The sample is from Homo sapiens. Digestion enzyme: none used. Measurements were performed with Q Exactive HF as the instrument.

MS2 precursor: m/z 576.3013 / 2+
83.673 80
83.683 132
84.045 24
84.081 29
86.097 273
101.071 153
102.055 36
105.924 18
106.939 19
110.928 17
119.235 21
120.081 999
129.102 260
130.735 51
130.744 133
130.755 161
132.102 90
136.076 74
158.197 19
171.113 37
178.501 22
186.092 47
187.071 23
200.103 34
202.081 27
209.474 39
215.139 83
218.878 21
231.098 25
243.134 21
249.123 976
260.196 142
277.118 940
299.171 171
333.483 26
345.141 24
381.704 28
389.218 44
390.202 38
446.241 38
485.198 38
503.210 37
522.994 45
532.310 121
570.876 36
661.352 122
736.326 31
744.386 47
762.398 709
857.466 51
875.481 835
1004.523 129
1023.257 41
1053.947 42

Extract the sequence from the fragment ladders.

With a charge of 2+, the precursor at m/z 576.3013 amounts to 1150.588 Da as a neutral molecule.

y ladder as read from the C-terminus, with water plus a proton (19.018) as the base:
y1 132.102: +113.084 = L/I
y2 260.196: +128.094 = K
y ion 532.310: +272.114 = a gap (residues unknown)
y ion 661.352: +129.042 = E
y ion 762.398: +101.046 = T
y ion 875.481: +113.083 = L/I
y ion 1004.523: +129.042 = E
Step from the final y ion to the whole peptide (MH+): 147.07 = F

b ladder, starting at 1.007 for a proton, read from the N-terminus:
b2 277.118: +276.111 = tentatively E + F, order unknown
b3 390.202: +113.084 = L/I

So far the sequence reads FELTE[gap 272.114]KL, with masses in place of the unread parts. L = Leu or Ile.

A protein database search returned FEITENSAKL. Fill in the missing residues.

272.114 = NSA (calculated 272.112)
Whole peptide: calculated 1150.587 Da, measured 1150.588.

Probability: 99%
Peak labels: 120.081 = F immonium; 249.123 = a2; 277.118 = b2; 875.481 = y8; 762.398 = y7; 86.097 = L/I immonium; 260.196 = y2; 1004.523 = y9; 661.352 = y6; 532.310 = y5; 132.102 = y1; 215.139 = internal IT; 857.466 = y8-H2O; 744.386 = y7-H2O; 390.202 = b3; 102.055 = E immonium; 84.081 = K-NH3 immonium; 381.704 = y7 2+; 202.081 = internal NS; 231.098 = internal TE; 84.045 = E-H2O immonium; 345.141 = internal TEN; 243.134 = internal EI